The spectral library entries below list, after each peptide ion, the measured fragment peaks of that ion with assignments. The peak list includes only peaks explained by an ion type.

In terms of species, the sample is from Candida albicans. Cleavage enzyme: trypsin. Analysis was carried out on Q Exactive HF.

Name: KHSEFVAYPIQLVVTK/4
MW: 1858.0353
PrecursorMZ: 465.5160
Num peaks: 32
120.081 19 immonium F
129.102 51 y1-H2O
130.086 10 y1-NH3
136.075 100 immonium Y
147.113 29 y1
183.149 19 PI-CO internal
185.164 10 LV-CO internal
201.123 9 VT internal
211.143 10 PI internal
213.159 15 LV internal
230.150 9 y2-H2O
231.134 9 y2-NH3
242.150 15 IQ internal
248.160 49 y2
335.217 13 y6-H2O^2
339.202 11 PIQ internal
341.218 17 QLV internal
347.228 43 y3
400.207 28 b7^2
446.296 36 y4
449.291 9 y8^2
472.734 7 b8-H2O^2
481.739 97 b8^2
530.266 35 b9^2
559.380 60 y5
629.303 7 b5
669.427 11 y6-H2O
670.412 39 y6-NH3
687.437 63 y6
728.371 9 b6
799.407 65 b7
962.470 45 b8
Estimated confidence: high, 99%

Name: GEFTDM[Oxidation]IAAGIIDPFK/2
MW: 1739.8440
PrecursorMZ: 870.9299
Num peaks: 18
120.081 43 immonium F
129.102 29 y1-H2O
147.113 17 y1
187.071 12 b2
334.137 11 b3
391.233 100 y3
506.260 33 y4
619.343 16 y5
732.430 10 y6
746.335 16 b7-CH4SO
789.448 49 y7
860.490 40 y8
931.523 90 y9
1044.606 31 y10
1191.637 14 y11
1192.641 17 y11 iso1
1242.665 12 y12-CH4SO
1306.674 17 y12
Estimated confidence: high, 99%

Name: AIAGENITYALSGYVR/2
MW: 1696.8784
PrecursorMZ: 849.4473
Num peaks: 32
136.076 3 immonium Y
157.133 23 a2
175.119 7 y1
185.128 22 b2
187.071 2 GE internal
228.134 2 NI internal
256.165 7 b3
258.108 8 AGE internal
274.187 4 y2
301.113 4 GEN internal
313.186 4 b4
372.151 10 AGEN internal
414.234 4 a5
437.250 3 y3
442.229 4 b5
494.271 10 y4
539.244 9 b6-NH3
556.272 11 b6
581.302 25 y5
641.361 3 a7
652.329 5 b7-NH3
669.355 10 b7
694.387 20 y6
748.868 4 y14-NH3^2
765.424 31 y7
928.486 39 y8
1029.533 100 y9
1142.619 20 y10
1256.660 31 y11
1385.707 6 y12
1442.723 18 y13
1513.759 18 y14
Estimated confidence: high, 99%